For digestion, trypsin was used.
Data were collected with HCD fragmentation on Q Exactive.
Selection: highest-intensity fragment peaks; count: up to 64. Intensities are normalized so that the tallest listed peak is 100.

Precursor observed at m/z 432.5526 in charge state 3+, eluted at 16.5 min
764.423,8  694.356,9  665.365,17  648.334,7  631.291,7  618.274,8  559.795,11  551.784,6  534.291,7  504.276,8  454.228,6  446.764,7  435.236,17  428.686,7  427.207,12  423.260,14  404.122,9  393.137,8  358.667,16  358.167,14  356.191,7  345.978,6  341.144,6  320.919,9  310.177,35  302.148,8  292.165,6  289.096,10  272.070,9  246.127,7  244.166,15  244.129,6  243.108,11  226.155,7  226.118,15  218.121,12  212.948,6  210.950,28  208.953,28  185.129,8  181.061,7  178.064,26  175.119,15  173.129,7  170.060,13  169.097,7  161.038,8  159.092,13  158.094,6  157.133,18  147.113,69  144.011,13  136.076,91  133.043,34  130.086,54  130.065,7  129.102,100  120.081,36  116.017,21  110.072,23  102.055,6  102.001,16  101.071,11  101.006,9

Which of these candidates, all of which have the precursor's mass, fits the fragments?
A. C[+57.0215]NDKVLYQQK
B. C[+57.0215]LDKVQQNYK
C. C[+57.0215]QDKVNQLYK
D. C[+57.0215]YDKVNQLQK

Candidate C: C[+57.0215]QDKVNQLYK.

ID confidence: 0.99
Fragment assignments:
ion	m/z
y1+	147.11
y2+	310.18
y3+	423.26
y5+	665.37
y6+	764.42
y7++	446.76
y8++	504.28
b2+	289.10
b3+	404.12
b5+	631.29
y1-H2O+	129.10
y1-NH3+	130.09
y2-H2O+	292.17
y4-NH3+	534.29
y5-NH3+	648.33
y9-NH3++	559.80
b2-NH3+	272.07
b7-NH3++	428.69
a1+	133.04
internal NQL	356.19
imm(Q)	101.07
imm(Y)	136.08